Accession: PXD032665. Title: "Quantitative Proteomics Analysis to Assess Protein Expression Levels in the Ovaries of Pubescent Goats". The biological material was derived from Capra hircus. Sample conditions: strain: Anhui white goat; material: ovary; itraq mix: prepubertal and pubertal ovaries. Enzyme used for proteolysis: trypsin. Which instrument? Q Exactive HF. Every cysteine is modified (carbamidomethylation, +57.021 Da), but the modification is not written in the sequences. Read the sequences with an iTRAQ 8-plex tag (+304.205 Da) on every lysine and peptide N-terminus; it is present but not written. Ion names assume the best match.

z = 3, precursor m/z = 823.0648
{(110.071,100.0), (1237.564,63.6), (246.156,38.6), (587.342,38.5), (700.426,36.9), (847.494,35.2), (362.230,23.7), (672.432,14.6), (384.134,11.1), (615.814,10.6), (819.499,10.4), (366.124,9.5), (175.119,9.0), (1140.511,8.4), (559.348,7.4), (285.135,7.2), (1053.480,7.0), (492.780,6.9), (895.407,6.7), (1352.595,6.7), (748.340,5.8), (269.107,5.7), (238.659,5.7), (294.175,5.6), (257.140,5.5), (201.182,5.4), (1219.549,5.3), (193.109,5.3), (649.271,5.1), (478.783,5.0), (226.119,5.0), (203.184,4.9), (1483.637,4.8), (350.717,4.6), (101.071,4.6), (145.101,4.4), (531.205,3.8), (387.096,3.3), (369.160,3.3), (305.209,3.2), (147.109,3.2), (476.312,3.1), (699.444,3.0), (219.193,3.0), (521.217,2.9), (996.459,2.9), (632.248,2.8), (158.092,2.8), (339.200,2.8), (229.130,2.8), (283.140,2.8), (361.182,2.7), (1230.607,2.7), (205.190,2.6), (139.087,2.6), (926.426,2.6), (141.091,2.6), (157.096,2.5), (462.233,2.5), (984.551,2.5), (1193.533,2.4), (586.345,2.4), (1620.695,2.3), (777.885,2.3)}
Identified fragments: 110.071 -> Imm-H, 1237.564 -> y11, 246.156 -> y2, 587.342 -> b3, 700.426 -> b4, 847.494 -> b5, 362.230 -> b1, 672.432 -> a4, 384.134 -> int(HMD), 615.814 -> b8++, 819.499 -> a5, 175.119 -> y1, 1140.511 -> y10, 559.348 -> a3, 285.135 -> int(FH), 1053.480 -> y9, 492.780 -> b6++, 895.407 -> y7, 1352.595 -> y12, 748.340 -> y6, 269.107 -> int(HM), 257.140 -> int(FH-CO), 1219.549 -> y11-H2O, 649.271 -> y5, 226.119 -> int(PQ), 1483.637 -> y13, 101.071 -> Imm-Q, 531.205 -> int(FHMD), 521.217 -> y4, 996.459 -> y8, 632.248 -> y5-NH3, 158.092 -> y1-NH3, 339.200 -> int(PQL), 229.130 -> y2-NH3, 361.182 -> y3, 1230.607 -> b8, 984.551 -> b6, 1620.695 -> y14, 777.885 -> b12-H2O++
Possible identities:
* GPQLFHMDPSGTFVQCDAR 0.99
Calculated mass: 2466.1727 Da
Mass error: -0.1 ppm
Taxon: Capra hircus
Measured neutral mass: 2466.173 Da
Stretches of unproven order: P2-Q3